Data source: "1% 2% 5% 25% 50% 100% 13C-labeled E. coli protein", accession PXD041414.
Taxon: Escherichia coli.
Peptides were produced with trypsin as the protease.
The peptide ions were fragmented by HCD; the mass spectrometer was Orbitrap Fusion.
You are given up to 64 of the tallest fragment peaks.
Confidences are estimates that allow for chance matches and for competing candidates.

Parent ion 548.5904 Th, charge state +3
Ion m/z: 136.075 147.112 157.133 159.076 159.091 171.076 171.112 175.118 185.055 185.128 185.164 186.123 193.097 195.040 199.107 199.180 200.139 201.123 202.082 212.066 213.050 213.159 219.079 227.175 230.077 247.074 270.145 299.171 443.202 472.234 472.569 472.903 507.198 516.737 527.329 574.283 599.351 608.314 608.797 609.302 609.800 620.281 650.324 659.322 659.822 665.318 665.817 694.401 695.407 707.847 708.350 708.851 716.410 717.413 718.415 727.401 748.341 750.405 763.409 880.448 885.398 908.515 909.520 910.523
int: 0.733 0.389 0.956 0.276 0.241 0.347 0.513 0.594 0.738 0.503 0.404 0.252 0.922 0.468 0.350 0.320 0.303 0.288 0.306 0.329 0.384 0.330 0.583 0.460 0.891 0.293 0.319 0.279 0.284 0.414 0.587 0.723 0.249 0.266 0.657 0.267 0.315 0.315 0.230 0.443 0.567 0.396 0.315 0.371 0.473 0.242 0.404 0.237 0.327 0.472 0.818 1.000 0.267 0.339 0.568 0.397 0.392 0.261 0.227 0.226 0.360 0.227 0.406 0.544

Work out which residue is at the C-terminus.
Arginine [R].

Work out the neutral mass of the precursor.
Taking the proton mass 1.00728 off the m/z and then multiplying by 3 gives 1642.749 Da.

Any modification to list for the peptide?
Yes, it carries carbamidomethylation on C11.

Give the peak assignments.
- 230.077: b2
- 472.903: y12(3+) M+2
- 175.118: y1
- 472.569: y12(3+) M+1
- 659.822: y11(2+) M+1
- 707.847: y12(2+)
- 472.234: y12(3+)
- 620.281: y5
- 748.341: y6
- 213.050: b2-NH3
- 659.322: y11(2+)
- 885.398: y7
- 212.066: b2-H2O
- 270.145: int PTA
- 202.082: a2
- 443.202: y7(2+)
- 516.737: y8(2+)
- 507.198: y4
- 608.797: y10(2+)

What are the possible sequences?
DNPTALFHQLC[Carbamidomethyl]GDR
Assignment confidence: very high